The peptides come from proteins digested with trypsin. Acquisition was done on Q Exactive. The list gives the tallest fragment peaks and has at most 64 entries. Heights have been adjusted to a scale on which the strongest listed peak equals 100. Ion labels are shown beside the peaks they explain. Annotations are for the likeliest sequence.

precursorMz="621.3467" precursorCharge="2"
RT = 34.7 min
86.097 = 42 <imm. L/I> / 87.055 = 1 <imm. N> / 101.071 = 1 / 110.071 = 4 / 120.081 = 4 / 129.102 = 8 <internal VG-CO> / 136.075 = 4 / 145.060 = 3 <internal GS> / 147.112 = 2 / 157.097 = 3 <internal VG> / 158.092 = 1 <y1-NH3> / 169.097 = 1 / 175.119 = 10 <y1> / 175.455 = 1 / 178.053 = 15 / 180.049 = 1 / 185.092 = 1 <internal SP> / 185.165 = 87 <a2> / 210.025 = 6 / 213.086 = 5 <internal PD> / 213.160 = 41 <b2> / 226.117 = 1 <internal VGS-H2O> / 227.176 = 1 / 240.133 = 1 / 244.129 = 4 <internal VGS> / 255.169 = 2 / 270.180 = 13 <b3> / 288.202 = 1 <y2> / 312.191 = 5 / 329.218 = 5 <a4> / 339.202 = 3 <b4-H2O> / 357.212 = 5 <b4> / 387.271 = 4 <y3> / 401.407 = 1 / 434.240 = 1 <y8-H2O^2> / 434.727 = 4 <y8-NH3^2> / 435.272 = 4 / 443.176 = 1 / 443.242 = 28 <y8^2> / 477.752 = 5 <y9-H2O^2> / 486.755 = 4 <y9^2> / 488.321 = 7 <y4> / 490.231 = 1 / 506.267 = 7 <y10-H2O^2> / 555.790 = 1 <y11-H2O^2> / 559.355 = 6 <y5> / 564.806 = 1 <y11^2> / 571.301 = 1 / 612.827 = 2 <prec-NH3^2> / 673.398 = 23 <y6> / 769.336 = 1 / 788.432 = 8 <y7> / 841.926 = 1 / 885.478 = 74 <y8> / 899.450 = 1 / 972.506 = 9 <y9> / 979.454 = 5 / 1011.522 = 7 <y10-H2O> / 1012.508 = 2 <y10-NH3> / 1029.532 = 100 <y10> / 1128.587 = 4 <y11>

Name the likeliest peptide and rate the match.
1. LVGSPDNATVLR 0.99

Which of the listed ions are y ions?
y1, y2, y3, y4, y5, y6, y7, y8, y9, y10 and y11.

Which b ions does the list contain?
b2, b3 and b4.

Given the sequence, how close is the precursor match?
A theoretical m/z of 621.3461 puts the error at +1.0 ppm.

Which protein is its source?
GAF domain-containing protein (RAM_33565, A0A9R0P2W0), residues 27 to 38.